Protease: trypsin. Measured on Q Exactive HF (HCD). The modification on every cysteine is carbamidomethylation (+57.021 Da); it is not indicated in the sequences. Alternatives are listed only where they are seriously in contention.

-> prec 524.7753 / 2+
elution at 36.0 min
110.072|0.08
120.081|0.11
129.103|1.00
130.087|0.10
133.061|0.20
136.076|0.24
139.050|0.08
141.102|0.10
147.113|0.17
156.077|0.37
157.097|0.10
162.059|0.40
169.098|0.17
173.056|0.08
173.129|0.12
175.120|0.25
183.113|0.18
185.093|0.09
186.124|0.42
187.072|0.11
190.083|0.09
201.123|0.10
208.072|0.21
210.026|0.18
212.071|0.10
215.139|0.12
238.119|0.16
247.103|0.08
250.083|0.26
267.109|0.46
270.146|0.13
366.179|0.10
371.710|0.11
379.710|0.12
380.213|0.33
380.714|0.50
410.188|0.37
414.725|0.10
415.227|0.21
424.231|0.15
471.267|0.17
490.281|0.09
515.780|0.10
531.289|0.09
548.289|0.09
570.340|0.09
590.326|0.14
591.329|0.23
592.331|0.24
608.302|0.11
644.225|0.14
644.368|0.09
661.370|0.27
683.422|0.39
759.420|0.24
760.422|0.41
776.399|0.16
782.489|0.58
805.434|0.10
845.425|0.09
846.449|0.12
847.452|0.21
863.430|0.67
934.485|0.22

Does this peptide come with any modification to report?
None.

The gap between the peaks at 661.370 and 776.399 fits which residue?
The gap comes to 115.029. The residue that fits is aspartate (D), residue mass 115.027.

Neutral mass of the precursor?
1047.536 Da; that is (m/z − 1.00728) times 2.

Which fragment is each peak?
175.120: y1 +R | 548.289: y4 +EIM | 661.370: y5 +L | 776.399: y6 +D | 863.430: y7 +S | 186.124: b2 +GK | 845.425: y7-H2O | 169.098: b2-NH3

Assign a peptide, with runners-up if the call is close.
GKSDLEIMR
Certainty: fairly high, 90%